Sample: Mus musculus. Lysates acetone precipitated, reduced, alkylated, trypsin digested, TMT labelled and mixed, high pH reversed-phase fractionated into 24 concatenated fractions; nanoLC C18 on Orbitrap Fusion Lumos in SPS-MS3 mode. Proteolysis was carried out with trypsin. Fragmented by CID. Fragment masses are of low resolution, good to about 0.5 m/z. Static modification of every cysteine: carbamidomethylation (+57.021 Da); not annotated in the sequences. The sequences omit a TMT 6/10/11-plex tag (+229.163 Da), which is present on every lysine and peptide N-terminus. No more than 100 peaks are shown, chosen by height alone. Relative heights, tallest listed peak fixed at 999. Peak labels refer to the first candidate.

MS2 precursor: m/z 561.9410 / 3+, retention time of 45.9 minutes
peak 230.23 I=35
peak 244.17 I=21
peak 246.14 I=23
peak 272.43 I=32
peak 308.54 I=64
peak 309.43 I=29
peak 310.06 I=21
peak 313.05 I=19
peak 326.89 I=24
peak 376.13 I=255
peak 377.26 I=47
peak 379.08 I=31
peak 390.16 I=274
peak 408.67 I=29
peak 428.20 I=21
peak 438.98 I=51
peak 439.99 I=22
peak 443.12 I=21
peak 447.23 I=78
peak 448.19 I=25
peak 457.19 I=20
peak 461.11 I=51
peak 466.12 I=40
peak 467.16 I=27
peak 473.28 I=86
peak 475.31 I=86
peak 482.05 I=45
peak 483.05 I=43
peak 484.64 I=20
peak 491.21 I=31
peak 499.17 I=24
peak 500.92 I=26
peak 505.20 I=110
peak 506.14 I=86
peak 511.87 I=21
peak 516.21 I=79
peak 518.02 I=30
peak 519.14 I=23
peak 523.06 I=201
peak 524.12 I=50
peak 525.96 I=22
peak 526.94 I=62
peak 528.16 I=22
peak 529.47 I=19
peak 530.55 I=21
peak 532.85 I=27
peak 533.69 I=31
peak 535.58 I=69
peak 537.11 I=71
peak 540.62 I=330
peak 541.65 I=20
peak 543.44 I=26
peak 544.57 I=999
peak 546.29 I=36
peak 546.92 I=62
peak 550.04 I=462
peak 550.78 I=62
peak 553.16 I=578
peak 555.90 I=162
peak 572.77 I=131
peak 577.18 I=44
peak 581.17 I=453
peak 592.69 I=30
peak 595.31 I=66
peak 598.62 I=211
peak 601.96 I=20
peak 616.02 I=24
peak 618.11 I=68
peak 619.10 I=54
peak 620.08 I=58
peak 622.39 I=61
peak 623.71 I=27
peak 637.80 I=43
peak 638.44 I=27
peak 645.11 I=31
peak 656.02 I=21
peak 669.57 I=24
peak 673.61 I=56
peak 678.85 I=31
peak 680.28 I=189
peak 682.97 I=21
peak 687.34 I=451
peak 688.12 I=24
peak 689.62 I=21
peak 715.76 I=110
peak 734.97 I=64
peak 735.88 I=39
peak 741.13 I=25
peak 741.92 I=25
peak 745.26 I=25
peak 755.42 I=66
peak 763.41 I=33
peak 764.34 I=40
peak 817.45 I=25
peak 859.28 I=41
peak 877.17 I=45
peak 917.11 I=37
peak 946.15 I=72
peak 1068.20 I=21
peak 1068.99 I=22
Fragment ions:
- 523.06: y4
- 475.31: b5++
- 581.17: b7++ +PD
- 505.20: y4-H2O
- 473.28: a2
- 572.77: b7-NH3++ or b7-H2O++
- 555.90: parent-H2O+++
- 524.12: y4 13C
Rank 1: DRDWFPDQGYR
Reliability: probable, 95%
Not ruled out: -
PTMs: only the fixed ones; Monoisotopic mass: 1682.8004 Da; Precursor mass error: +0.5 ppm; Intensity explained: 16%; Taxon: Mus musculus; Order not fixed by the main ion series: D1-F5, P6-D7, Q8-R11